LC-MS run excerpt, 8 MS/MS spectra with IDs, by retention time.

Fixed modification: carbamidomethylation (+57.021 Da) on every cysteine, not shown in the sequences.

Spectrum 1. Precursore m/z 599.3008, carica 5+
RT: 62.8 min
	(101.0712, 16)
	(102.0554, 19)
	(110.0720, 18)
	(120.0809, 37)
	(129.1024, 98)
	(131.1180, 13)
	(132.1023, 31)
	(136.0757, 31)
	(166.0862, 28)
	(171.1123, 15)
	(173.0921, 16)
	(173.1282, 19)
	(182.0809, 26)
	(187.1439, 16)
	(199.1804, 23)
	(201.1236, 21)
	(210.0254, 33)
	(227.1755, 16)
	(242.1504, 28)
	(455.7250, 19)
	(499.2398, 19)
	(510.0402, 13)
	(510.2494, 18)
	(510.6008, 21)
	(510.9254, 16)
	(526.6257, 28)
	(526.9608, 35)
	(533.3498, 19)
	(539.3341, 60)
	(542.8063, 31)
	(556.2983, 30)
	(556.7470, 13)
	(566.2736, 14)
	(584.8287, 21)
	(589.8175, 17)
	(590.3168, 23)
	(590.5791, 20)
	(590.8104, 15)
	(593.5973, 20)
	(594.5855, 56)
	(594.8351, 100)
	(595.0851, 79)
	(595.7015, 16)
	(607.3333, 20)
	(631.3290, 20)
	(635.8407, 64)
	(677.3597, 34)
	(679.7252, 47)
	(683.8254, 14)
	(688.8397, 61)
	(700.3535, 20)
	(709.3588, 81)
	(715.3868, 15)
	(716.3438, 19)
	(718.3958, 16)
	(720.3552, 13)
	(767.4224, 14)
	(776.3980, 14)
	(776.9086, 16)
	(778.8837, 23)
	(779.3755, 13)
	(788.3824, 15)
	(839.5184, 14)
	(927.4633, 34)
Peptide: IQDKLDAYKADDPTM[Oxidation]GEGPDKARSQLL via the M+1 peak - very likely
Peak identities: Imm-Q at 101.0712, Imm-E at 102.0554, y1 at 132.1023, Imm-Y at 136.0757, y2-18 at 227.1755, b2 at 242.1504, y10(2+) at 542.8063, prec-17(5+) at 595.7015, y11(2+) at 607.3333, b11(2+) at 631.3290, y12(2+) at 635.8407, y13-64(2+) at 677.3597, b12(2+) at 688.8397, y13-18(2+) at 700.3535, y13(2+) at 709.3588, b14-18(2+) at 778.8837, b14-17(2+) at 779.3755

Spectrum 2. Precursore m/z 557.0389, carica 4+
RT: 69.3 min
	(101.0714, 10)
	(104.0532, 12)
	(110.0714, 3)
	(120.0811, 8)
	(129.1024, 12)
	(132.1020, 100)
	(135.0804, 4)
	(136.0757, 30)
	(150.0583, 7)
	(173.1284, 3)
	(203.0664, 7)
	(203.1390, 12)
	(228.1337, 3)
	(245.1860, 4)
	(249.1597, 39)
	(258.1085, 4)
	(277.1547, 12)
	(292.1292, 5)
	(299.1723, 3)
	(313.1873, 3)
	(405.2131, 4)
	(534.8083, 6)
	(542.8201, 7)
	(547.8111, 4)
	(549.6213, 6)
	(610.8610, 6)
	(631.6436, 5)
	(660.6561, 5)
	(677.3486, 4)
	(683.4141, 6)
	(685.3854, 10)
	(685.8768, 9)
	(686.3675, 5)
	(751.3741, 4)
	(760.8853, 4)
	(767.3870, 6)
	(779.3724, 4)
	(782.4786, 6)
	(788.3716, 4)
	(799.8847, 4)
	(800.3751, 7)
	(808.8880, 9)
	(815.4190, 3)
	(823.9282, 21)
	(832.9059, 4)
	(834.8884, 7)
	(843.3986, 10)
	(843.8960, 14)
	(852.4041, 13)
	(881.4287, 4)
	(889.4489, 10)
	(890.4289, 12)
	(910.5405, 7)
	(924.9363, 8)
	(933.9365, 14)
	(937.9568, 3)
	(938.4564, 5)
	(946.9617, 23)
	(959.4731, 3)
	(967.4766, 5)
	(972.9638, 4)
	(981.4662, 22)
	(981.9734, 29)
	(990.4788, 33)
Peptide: IYQEGVKRKDLNSDMDSIL via the M+1 peak - very likely
Peak identities: Imm-Q at 101.0714, Imm-M at 104.0532, y1 at 132.1020, Imm-Y at 136.0757, int(SD) at 203.0664, int(LN) at 228.1337, y2 at 245.1860, a2 at 249.1597, int(QE) at 258.1085, b2 at 277.1547, int(YQ) at 292.1292, b3 at 405.2131, b9-18(2+) at 542.8201, b14(3+) at 549.6213, b16(3+) at 631.6436, b17(3+) at 660.6561, b14-17(2+) at 815.4190, b14(2+) at 823.9282, b15(2+) at 889.4489, b16-18(2+) at 937.9568, b16-17(2+) at 938.4564, b16(2+) at 946.9617, b17-18(2+) at 981.4662, b17-17(2+) at 981.9734, b17(2+) at 990.4788

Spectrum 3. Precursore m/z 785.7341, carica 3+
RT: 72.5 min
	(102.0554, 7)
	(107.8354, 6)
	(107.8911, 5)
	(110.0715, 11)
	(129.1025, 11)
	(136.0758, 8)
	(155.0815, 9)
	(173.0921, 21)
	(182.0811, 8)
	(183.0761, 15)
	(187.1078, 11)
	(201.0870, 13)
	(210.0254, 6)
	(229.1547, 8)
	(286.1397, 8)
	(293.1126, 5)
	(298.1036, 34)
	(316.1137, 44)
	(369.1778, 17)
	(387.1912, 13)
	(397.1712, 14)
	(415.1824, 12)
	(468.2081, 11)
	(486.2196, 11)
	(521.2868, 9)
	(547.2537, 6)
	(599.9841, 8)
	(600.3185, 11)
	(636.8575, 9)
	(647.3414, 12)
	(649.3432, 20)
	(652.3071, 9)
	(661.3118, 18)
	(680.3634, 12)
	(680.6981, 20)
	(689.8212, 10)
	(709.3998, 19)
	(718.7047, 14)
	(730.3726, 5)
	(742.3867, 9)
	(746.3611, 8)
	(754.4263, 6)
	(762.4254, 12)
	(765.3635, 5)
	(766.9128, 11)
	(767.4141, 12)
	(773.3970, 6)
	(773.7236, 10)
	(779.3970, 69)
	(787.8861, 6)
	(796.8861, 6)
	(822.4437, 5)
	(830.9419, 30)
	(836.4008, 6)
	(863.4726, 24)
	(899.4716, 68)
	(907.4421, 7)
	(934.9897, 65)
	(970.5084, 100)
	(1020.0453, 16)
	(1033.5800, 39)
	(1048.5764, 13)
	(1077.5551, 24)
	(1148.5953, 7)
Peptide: EADVAAHQDRIDGITIQARQF via the M+1 peak - near certain
Peak identities: a1 at 102.0554, Imm-H at 110.0715, a2 at 173.0921, b2-18 at 183.0761, b2 at 201.0870, int(ADV) at 286.1397, b3-18 at 298.1036, b3 at 316.1137, b4-18 at 397.1712, b4 at 415.1824, b5-18 at 468.2081, b5 at 486.2196, y4 at 521.2868, b10(2+) at 547.2537, y5 at 649.3432, b12-18(2+) at 652.3071, b12(2+) at 661.3118, y18(3+) at 680.3634, y18(3+) iso1 at 680.6981, b13(2+) at 689.8212, y12(2+) at 709.3998, y19(3+) at 718.7047, y20(3+) at 742.3867, b14(2+) at 746.3611, y6 at 762.4254, y13(2+) at 766.9128, y13(2+) iso1 at 767.4141, prec-18(3+) at 779.3970, b15-18(2+) at 787.8861, b15(2+) at 796.8861, y14(2+) at 830.9419, y7 at 863.4726, y15(2+) at 899.4716, y16(2+) at 934.9897, y17(2+) at 970.5084, y18(2+) at 1020.0453, y9 at 1033.5800, y19(2+) at 1077.5551, y10 at 1148.5953

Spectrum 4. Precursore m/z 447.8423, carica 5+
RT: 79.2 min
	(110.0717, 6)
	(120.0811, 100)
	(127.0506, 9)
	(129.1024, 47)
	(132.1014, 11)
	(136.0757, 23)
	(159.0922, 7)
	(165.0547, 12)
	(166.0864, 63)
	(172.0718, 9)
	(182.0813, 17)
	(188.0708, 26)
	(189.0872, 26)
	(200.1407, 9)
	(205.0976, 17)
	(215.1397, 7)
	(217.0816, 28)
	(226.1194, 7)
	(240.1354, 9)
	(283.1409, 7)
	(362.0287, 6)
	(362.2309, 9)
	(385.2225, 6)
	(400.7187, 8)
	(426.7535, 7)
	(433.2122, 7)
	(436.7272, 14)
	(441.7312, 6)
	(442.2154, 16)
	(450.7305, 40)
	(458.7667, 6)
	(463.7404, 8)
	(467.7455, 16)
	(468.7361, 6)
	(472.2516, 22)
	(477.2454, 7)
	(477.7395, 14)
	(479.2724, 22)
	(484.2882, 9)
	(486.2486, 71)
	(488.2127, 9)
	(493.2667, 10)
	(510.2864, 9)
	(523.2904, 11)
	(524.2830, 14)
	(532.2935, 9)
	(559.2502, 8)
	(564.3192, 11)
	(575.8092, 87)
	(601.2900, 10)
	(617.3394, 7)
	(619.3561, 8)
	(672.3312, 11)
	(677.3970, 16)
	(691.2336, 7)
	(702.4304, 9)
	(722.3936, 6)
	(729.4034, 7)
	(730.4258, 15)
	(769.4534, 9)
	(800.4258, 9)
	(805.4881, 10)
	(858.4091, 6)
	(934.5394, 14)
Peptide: GNKIDRTDAISEEKLREIF via the M+1 peak - near certain
Peak identities: Imm-F at 120.0811, y1 at 166.0864, b2 at 172.0718, int(TD-28) at 189.0872, int(TD) at 217.0816, b3-17 at 283.1409, int(IDR) at 385.2225, b8-17(2+) at 442.2154, b8(2+) at 450.7305, y7-18(2+) at 458.7667, b9-18(2+) at 477.2454, b9-17(2+) at 477.7395, b9(2+) at 486.2486, int(DRTD) at 488.2127, y8-18(2+) at 523.2904, y8(2+) at 532.2935, y4 at 564.3192, y9(2+) at 575.8092, y5 at 677.3970, y6 at 805.4881, y7 at 934.5394

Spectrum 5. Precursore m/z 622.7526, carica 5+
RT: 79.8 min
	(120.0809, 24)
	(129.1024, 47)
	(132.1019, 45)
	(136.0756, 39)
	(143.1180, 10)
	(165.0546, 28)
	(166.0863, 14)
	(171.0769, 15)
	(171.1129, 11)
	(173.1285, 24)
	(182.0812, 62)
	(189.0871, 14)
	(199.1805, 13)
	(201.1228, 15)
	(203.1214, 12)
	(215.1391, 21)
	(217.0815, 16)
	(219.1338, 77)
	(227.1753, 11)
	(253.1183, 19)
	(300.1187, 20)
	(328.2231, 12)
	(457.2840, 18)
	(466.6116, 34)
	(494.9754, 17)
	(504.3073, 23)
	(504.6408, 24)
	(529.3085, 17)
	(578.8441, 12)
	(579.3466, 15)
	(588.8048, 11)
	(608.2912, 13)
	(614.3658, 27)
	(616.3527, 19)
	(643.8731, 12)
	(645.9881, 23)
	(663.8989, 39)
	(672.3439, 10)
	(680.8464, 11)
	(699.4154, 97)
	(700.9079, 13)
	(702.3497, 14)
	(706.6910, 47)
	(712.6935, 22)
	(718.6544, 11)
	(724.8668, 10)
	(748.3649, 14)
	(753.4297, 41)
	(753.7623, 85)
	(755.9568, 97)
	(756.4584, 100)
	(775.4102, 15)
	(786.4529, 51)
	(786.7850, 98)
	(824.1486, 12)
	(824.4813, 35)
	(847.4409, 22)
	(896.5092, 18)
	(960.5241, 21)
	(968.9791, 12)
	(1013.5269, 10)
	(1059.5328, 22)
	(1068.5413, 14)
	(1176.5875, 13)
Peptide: GGKRTSDKVKVAVAIPNRPPDAVLTDTTSL via the M+3 peak - very likely
Peak identities: y1 at 132.1019, y2-18 at 201.1228, y2 at 219.1338, b14(3+) at 466.6116, b15(3+) at 504.3073, b15(3+) iso1 at 504.6408, b10(2+) at 529.3085, b11(2+) at 578.8441, b11(2+) iso1 at 579.3466, b12(2+) at 614.3658, b13(2+) at 663.8989, b14(2+) at 699.4154, b7 at 702.3497, b22(3+) at 753.4297, b22(3+) iso1 at 753.7623, b15(2+) at 755.9568, b15(2+) iso1 at 756.4584, b23(3+) at 786.4529, b23(3+) iso1 at 786.7850, b24(3+) at 824.1486, b24(3+) iso1 at 824.4813

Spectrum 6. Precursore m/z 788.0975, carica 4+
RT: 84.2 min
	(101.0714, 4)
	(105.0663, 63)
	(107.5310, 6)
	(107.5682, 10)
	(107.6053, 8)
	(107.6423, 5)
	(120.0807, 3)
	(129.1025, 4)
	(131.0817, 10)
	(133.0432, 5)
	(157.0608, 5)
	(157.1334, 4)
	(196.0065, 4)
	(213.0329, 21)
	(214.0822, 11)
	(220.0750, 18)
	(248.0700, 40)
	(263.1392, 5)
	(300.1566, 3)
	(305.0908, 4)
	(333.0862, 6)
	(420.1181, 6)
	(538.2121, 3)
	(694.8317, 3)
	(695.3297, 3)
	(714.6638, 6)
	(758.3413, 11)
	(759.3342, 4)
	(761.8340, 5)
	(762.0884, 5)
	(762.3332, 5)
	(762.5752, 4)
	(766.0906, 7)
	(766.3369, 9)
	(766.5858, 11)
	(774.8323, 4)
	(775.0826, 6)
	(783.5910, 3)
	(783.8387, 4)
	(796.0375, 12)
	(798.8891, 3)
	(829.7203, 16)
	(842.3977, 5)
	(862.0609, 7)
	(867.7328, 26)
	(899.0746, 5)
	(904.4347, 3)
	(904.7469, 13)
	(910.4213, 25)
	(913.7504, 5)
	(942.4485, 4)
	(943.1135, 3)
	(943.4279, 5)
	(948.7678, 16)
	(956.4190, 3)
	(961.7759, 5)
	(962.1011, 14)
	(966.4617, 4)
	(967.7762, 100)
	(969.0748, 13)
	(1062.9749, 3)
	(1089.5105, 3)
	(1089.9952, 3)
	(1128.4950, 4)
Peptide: SCGDQNTLMEESAEQAQRRDEMLRMY via the M+1 peak - very likely
Peak identities: Imm-Q at 101.0714, Imm-C(cam) at 133.0432, a2 at 220.0750, b2 at 248.0700, b3 at 305.0908, int(CGD) at 333.0862, b4 at 420.1181, y17(3+) at 714.6638, y18(3+) at 758.3413, y25(4+) at 766.0906, y25(4+) iso1 at 766.3369, y25(4+) iso2 at 766.5858, prec-17(4+) at 783.5910, prec-17(4+) iso1 at 783.8387, y19(3+) at 796.0375, y12(2+) at 798.8891, y20(3+) at 829.7203, y6 at 842.3977, y21(3+) at 867.7328, y22(3+) at 910.4213, y15(2+) at 942.4485, y23(3+) at 948.7678, y24(3+) at 967.7762, y17-17(2+) at 1062.9749, y18-17(2+) at 1128.4950

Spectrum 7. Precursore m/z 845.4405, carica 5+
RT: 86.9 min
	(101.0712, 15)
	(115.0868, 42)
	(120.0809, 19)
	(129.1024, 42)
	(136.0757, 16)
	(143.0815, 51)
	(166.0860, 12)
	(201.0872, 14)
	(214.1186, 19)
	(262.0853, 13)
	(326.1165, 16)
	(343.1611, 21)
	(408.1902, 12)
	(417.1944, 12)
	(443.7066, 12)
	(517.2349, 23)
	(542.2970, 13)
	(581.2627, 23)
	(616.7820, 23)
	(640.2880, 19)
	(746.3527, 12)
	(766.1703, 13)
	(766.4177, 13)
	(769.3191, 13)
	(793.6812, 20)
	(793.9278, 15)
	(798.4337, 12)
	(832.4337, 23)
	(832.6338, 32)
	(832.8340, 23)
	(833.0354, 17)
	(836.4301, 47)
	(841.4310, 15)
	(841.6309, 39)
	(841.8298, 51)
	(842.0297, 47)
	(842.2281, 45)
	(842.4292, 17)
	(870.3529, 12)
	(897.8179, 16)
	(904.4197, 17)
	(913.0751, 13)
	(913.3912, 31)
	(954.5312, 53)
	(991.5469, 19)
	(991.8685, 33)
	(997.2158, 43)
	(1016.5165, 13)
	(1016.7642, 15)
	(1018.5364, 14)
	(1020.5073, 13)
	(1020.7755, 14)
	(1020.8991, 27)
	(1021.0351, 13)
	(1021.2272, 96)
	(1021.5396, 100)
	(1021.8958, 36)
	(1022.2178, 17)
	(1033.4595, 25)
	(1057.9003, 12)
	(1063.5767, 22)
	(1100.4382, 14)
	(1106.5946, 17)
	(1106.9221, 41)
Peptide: AAAEKAGM[Oxidation]SAEQAQGLLEKIATPKVKNQLKETTEAACRY via the M+2 peak - very likely
Peak identities: Imm-Q at 101.0712, a2 at 115.0868, Imm-Y at 136.0757, b2 at 143.0815, b3 at 214.1186, b4 at 343.1611, b9-18(2+) at 408.1902, b9(2+) at 417.1944, b10-18(2+) at 443.7066, b11(2+) at 517.2349, b6 at 542.2970, b12(2+) at 581.2627, b13(2+) at 616.7820, y5 at 640.2880, b8 at 746.3527, y6 at 769.3191, prec-18(5+) at 841.4310, prec-17(5+) at 841.6309, prec-17(5+) iso1 at 841.8298, prec-17(5+) iso2 at 842.0297, prec-17(5+) iso3 at 842.2281, y23(3+) at 897.8179, b10 at 904.4197, y25(3+) at 954.5312, y26(3+) at 997.2158, y17(2+) at 1018.5364, y27(3+) at 1020.8991, y27(3+) iso1 at 1021.2272, b11 at 1033.4595, y28(3+) at 1063.5767, y29(3+) at 1106.5946, y29(3+) iso1 at 1106.9221

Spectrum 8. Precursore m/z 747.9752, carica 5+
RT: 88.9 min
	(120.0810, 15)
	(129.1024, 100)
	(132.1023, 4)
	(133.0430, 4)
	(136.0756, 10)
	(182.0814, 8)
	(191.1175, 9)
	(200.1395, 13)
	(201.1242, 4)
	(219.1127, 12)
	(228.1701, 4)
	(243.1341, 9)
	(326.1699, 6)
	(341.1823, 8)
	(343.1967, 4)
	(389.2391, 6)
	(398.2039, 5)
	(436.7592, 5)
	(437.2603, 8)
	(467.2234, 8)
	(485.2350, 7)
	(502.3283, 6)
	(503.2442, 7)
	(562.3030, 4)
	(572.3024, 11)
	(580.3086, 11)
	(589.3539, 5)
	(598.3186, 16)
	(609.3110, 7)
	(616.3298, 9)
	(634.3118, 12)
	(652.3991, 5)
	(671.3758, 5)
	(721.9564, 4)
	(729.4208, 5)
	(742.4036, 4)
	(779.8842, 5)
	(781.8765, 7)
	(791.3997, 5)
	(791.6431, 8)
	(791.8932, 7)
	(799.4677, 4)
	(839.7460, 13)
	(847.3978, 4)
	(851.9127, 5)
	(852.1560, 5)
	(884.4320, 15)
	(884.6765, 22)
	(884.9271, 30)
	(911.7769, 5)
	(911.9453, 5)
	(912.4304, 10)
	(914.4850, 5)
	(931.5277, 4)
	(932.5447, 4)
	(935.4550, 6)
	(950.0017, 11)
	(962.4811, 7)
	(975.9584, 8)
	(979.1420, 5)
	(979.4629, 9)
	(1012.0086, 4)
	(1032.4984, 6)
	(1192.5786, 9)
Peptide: AKGLSDVKMATDPENIIKEMPVCRQTGNTCKEL via the M+2 peak - very likely
Peak identities: b3-18(2+) at 120.0810, y1 at 132.1023, Imm-C(cam) at 133.0430, b2 at 200.1395, y2-18 at 243.1341, int(DVK) at 343.1967, y3 at 389.2391, b6 at 572.3024, b12(2+) at 609.3110, b7 at 671.3758, y13(2+) at 781.8765, b8 at 799.4677, y21(3+) at 839.7460, y14(2+) at 847.3978, y23(3+) at 911.7769, y24(3+) at 935.4550, y16(2+) at 975.9584, y25(3+) at 979.1420, y17(2+) at 1032.4984

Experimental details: The sample was taken from Homo sapiens. Recorded for this sample: material: prefrontal cortex, sarkosyl-insoluble filament extract; clinical group: FTLD-TDP type C; extract: sarkosyl-insoluble, chymotrypsin digest; fraction: 3. Cleavage enzyme: chymotrypsin. Acquisition: HCD on Q Exactive Plus.